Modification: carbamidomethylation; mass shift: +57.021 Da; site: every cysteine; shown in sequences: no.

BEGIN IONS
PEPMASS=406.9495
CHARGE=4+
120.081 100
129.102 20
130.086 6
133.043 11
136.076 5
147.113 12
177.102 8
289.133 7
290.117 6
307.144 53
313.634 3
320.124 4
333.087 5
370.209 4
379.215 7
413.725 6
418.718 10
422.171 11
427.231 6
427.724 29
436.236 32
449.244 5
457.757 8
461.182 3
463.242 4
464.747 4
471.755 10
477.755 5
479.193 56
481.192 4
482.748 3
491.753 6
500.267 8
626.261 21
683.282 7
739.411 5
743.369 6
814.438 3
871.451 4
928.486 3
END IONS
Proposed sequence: KLREETNAGFGDCK [very strong]
Modifications: only the fixed ones
Molecular formula: C67H109N21O24S
Precursor error: +0.9 ppm
Share of listed intensity explained: 85%
Cleavages seen: 8 of 13
Neutral mass: 1623.769 Da
Matched peaks: {"immonium F": 120.081, "y1-H2O": 129.102, "y1-NH3": 130.086, "immonium C(cam)": 133.043, "y1": 147.113, "y2-H2O": 289.133, "y2-NH3": 290.117, "y2": 307.144, "y5++": 313.634, "int(FGD)": 320.124, "int(GDC)": 333.087, "b6-H2O++": 370.209, "b6++": 379.215, "y3": 422.171, "b7-H2O++": 427.231, "b7-NH3++": 427.724, "b7++": 436.236, "y4-H2O": 461.182, "b8-NH3++": 463.242, "b8++": 471.755, "y4": 479.193, "b9-NH3++": 491.753, "b9++": 500.267, "y5": 626.261, "y6": 683.282, "b6-H2O": 739.411}

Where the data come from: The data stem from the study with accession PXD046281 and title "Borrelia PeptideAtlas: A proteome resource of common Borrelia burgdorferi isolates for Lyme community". The biological source of the sample is Borreliella burgdorferi.